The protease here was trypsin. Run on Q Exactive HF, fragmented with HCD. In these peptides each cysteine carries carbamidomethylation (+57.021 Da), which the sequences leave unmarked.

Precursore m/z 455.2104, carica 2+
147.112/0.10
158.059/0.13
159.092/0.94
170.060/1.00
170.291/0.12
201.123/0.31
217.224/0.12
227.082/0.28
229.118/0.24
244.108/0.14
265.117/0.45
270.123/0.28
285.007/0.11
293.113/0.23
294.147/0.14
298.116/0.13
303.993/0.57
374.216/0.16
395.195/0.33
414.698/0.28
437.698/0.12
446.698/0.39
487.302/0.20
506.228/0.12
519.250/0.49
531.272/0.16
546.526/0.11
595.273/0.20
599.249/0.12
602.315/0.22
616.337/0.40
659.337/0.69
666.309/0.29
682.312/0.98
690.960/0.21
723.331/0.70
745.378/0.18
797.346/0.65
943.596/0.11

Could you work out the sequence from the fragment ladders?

Neutral mass 908.406 Da (precursor m/z 455.2104, 2+).

Take water plus a proton (19.018) as the start and read the y series from the C-terminus:
y1 147.112: +128.094 = K
y2 294.147: +147.035 = M(+15.99)
y3 395.195: +101.048 = T
y5 595.273: +200.078 = a gap that could be A + E
y6 666.309: +71.036 = A
y7 723.331: +57.022 = G
From the last y ion to the intact peptide (MH+): 186.08 = W

Putting the steps together: WGA(200.078 Da)TM(+15.99)K. This is not a full sequence.

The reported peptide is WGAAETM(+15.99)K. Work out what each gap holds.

Gap 200.078 -> AE (200.080)
The whole peptide comes to 908.406 Da, against 908.406 measured.

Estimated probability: 99%
Peak annotations: y1 147.112, y2 294.147, y3 395.195, y5 595.273, y6 666.309, y7 723.331, b2 244.108, y4-H2O 506.228, y5-CH4SO 531.272, y6-CH4SO 602.315, y7-CH4SO 659.337, precursor-NH3++ 446.698, immonium W 159.092